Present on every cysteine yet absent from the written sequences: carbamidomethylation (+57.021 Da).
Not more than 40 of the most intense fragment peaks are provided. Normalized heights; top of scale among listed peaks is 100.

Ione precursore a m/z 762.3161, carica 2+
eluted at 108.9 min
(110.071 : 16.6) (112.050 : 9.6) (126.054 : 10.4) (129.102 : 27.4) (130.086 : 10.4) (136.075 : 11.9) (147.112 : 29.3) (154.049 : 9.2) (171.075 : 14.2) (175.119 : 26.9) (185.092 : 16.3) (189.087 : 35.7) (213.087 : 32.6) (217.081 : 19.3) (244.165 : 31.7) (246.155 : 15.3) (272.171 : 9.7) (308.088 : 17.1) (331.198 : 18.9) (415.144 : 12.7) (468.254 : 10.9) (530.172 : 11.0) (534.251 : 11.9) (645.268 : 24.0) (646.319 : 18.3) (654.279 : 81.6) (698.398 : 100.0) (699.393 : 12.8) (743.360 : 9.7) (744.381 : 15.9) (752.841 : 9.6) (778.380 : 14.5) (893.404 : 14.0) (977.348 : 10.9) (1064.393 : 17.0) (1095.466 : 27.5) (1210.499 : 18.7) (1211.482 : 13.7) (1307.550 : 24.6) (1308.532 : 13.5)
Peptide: SEPDSDDFYHSPK - confident, 99%
Modified residues: none | Calculated mass: 1522.6212 Da | Explained intensity: 59% | Taxon: Danio rerio | Observed mass: 1522.618 Da | Order not fixed by the main ion series: S1-E2, S5-D6, F8-Y9
Identified fragments: imm(H) 110.071, y(1)-18 129.102, y(1)-17 130.086, imm(Y) 136.075, y(1) 147.112, int SP 185.092, a(2) 189.087, int PD 213.087, b(2) 217.081, y(2) 244.165, y(3) 331.198, int PDSD 415.144, y(4) 468.254, int PDSDD 530.172, y(11)-18^2+ 645.268, y(11)^2+ 654.279, y(6) 778.380, y(7) 893.404, y(9) 1095.466, y(10) 1210.499, y(11) 1307.550

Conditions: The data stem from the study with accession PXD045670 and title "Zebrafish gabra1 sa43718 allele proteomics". The material is from Danio rerio. The sample: material: whole brain homogenate. Digestion enzyme: trypsin. Instrument of acquisition: Q Exactive.